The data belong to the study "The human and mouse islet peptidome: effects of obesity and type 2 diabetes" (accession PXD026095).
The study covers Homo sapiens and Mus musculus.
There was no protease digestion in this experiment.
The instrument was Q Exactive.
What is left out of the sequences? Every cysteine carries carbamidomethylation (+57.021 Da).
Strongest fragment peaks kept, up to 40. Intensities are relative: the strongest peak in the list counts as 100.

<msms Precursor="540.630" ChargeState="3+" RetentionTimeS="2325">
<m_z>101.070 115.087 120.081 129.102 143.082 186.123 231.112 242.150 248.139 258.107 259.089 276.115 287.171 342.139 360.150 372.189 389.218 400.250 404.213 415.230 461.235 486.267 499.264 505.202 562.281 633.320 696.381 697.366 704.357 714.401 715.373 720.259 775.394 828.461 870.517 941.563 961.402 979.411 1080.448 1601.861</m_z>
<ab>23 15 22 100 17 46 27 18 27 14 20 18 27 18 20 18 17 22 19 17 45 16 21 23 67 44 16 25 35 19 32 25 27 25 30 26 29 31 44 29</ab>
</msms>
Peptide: QFLQKSLAAATGKQE
Confidence: confident, 99%
Chemical formula: C71H118N20O23
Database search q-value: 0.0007
Protein match: Somatostatin (Sst, P60041)
Residues: 33-47
Taxon: Mus musculus
Residues the ladder does not order: Q1-L3, Q4-L7, Q14-E15
Explained peaks: a(1) (101.070), int(AA-CO) (115.087), imm F (120.081), int(AA) (143.082), int(GK) (186.123), int(LQ) (242.150), a(2) (248.139), y(2)-H2O (258.107), y(2)-NH3 (259.089), y(2) (276.115), int(TGK) (287.171), b(3)-NH3 (372.189), b(3) (389.218), y(3) (404.213), int(TGKQ) (415.230), y(4) (461.235), b(4)-H2O (499.264), y(5) (562.281), y(6) (633.320), y(7) (704.357), b(6)-NH3 (715.373), y(8) (775.394), b(7)-NH3 (828.461)